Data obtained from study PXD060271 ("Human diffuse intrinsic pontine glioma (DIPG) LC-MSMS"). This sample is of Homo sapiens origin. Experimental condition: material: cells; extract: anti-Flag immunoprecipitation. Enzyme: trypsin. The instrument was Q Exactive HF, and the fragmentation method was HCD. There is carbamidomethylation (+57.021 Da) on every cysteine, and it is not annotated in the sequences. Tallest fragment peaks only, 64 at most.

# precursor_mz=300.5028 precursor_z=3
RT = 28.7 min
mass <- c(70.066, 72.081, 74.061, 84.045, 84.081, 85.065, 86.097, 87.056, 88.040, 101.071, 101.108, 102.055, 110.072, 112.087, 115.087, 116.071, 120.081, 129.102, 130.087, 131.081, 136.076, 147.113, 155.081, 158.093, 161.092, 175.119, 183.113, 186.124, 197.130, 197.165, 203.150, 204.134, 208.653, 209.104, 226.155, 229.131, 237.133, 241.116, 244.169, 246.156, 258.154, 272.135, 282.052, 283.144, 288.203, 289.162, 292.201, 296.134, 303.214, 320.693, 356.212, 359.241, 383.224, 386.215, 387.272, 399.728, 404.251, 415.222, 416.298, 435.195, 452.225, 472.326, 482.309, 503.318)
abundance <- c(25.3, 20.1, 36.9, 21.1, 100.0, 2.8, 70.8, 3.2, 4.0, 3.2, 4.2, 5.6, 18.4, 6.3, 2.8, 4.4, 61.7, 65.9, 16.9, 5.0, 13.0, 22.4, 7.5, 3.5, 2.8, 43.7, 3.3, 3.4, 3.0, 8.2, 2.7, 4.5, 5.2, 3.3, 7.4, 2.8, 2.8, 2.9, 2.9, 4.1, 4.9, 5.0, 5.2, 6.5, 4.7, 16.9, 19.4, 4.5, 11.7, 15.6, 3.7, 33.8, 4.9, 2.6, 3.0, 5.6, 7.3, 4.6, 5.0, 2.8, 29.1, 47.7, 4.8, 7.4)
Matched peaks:
84.081 → imm K-NH3
86.097 → imm L/I
129.102 → y1-H2O
74.061 → y1^2+
147.113 → y1
72.081 → imm V
110.072 → imm H
130.087 → y1-NH3
320.693 → y6^2+
503.318 → y5
404.251 → y4
399.728 → y8^2+
296.134 → int(SAH)
101.108 → imm K
356.212 → y7^2+
161.092 → a2
Match: TSAHVSGIK
P(correct): 98%
Competing matches: none in contention
PTMs: none; Theoretical neutral mass: 898.4872 Da; Error: -0.7 ppm; Explained intensity: 45%; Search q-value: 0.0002; Protein's organism: Homo sapiens; Neutral mass: 898.487 Da; Residues the ladder does not order: S6-I8